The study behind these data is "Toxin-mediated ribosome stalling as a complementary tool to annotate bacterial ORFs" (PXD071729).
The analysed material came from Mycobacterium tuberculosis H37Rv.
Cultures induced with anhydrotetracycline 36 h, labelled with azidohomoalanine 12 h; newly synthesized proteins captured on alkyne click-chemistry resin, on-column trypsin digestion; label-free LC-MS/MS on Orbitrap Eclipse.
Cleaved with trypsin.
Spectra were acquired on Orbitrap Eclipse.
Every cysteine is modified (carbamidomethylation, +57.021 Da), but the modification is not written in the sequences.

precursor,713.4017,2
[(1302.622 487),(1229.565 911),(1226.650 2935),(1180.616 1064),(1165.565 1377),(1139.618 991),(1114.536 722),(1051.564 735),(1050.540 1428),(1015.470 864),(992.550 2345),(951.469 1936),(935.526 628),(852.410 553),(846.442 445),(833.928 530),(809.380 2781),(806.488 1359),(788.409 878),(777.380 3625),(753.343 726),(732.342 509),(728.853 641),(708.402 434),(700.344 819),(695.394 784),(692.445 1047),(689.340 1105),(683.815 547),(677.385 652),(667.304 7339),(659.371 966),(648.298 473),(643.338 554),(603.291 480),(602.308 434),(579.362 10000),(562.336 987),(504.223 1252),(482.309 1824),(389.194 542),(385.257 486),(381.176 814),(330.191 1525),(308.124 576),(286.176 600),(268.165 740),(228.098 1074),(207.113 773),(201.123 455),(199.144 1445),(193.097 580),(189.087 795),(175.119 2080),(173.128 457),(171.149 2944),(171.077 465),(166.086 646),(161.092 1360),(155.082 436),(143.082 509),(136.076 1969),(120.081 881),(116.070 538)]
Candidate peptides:
* VVSFGENLPPPLR via the M+1 peak (confidence 90%)
PTMs: none | Calculated monoisotopic mass: 1423.7823 Da | Intensity explained: 39% | Backbone bonds with an ion: 10 of 12 | Observed mass: 1424.789 Da (M+1 peak)
Assignments: 579.36 y5 | 171.15 a2 | 1226.65 y11 | 992.55 y9 | 175.12 y1 | 482.31 y4 | 199.14 b2 | 806.49 y7 | 692.45 y6 | 1139.62 y10 | 562.34 y5-NH3 | 120.08 immonium F | 268.17 b3-H2O | 935.53 y8 | 286.18 b3 | 385.26 y3 | 846.44 b8
Probably mixed in: TSGYLPGPHDVYVSM(ox)NMVR/3 at m/z 713.67, with 189.09 b2 | 753.34 y6 | 852.41 y7 | 1015.47 y8 | 1114.54 y9 | 1229.57 y10